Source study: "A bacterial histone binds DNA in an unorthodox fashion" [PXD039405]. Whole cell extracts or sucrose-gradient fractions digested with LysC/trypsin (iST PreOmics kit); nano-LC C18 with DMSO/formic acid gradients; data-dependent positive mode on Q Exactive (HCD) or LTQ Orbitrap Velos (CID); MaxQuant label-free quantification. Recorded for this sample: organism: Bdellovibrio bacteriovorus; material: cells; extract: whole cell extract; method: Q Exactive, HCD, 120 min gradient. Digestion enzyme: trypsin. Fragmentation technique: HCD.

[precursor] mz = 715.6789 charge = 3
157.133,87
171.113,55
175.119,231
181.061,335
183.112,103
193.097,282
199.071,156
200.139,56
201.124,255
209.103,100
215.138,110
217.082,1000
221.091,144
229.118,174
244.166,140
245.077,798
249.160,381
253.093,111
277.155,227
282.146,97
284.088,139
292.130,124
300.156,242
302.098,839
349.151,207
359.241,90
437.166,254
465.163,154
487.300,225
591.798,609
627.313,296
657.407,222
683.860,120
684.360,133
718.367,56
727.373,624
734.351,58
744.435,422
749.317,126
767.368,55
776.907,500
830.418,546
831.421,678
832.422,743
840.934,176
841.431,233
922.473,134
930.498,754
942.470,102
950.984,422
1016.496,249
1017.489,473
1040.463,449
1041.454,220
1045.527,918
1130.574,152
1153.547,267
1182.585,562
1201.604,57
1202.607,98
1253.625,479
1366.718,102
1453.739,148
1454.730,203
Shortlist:
* DEGYQVSLAHDGESGIQAIR, almost certain
Modifications: none
Precursor mass error: +0.7 ppm
Bond coverage: 15 of 19
Protein match: Nitrogen assimilation regulatory protein NtrX (ntrX, Q6MIW1)
Order not fixed by the main ion series: D1-E2, G12-E13, G15-I16, A18-I19
Peak annotations: 171.113: internal GI | 175.119: y1 | 183.112: internal SL-H2O | 193.097: internal GY-CO | 201.124: internal SL | 209.103: internal AH | 217.082: a2 | 221.091: internal GY | 245.077: b2 | 253.093: internal HD | 284.088: b3-H2O | 292.130: internal YQ | 302.098: b3 | 349.151: internal GYQ | 359.241: y3 | 437.166: a4 | 465.163: b4 | 487.300: y4 | 591.798: y11^2+ | 627.313: y12^2+ | 657.407: y6 | 683.860: y13^2+ | 684.360: y13^2+ iso1 | 718.367: y14-H2O^2+ | 727.373: y14^2+ | 744.435: y7 | 776.907: y15^2+ | 832.422: y16-NH3^2+ | 840.934: y16^2+ | 841.431: y16^2+ iso1 | 922.473: y17^2+ | 930.498: y9 | 942.470: y18-NH3^2+ | 950.984: y18^2+ | 1045.527: y10 | 1182.585: y11 | 1253.625: y12 | 1366.718: y13 | 1453.739: y14 | 1454.730: y14 iso1